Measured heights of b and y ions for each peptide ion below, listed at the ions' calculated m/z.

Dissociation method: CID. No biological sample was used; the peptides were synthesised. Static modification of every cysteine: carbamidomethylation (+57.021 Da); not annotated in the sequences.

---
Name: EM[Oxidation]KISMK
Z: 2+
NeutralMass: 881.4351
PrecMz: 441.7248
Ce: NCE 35
msms:
  147.113: 453  # y(1)
  239.638: 168  # y(4)++
  277.085: 311  # b(2)
  278.153: 155  # y(2)
  303.152: 327  # b(5)++
  303.686: 327  # y(5)++
  365.185: 306  # y(3)
  368.672: 366  # b(6)++
  377.204: 999  # y(6)++
  405.180: 532  # b(3)
  478.269: 172  # y(4)
  518.264: 279  # b(4)
  605.296: 175  # b(5)
  606.364: 539  # y(5)
  736.337: 688  # b(6)
  753.400: 451  # y(6)

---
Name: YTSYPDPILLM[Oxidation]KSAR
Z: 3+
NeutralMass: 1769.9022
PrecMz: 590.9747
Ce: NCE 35
msms:
  167.098: 1  # y(3)++
  175.119: 5  # y(1)
  231.145: 1  # y(4)++
  246.156: 3  # y(2)
  265.118: 76  # b(2)
  304.663: 4  # y(5)++
  333.188: 7  # y(3)
  352.150: 5  # b(3)
  361.205: 7  # y(6)++
  417.747: 3  # y(7)++
  461.283: 7  # y(4)
  474.289: 9  # y(8)++
  515.214: 24  # b(4)
  522.815: 82  # y(9)++
  580.329: 21  # y(10)++
  608.318: 6  # y(5)
  612.266: 2  # b(5)
  628.855: 277  # y(11)++
  710.387: 120  # y(12)++
  721.403: 14  # y(6)
  727.293: 10  # b(6)
  753.903: 999  # y(13)++
  763.384: 5  # b(13)++
  804.427: 95  # y(14)++
  824.346: 2  # b(7)
  834.487: 3  # y(7)
  937.430: 3  # b(8)
  947.571: 2  # y(8)
  1044.623: 4  # y(9)
  1050.514: 1  # b(9)
  1159.650: 1  # y(10)
  1256.703: 2  # y(11)
  1310.634: 1  # b(11)

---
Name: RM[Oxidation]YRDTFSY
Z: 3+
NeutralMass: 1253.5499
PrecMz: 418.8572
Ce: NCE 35
msms:
  182.081: 225  # y(1)
  234.107: 1  # b(3)++
  269.113: 108  # y(2)
  304.144: 4  # b(2)
  312.158: 3  # b(4)++
  369.671: 22  # b(5)++
  394.682: 3  # y(6)++
  420.195: 2  # b(6)++
  467.207: 1  # b(3)
  476.214: 1  # y(7)++
  493.729: 249  # b(7)++
  517.229: 2  # y(4)
  537.245: 999  # b(8)++
  549.732: 6  # y(8)++
  623.308: 5  # b(4)
  632.256: 1  # y(5)
  738.335: 1  # b(5)
  986.451: 1  # b(7)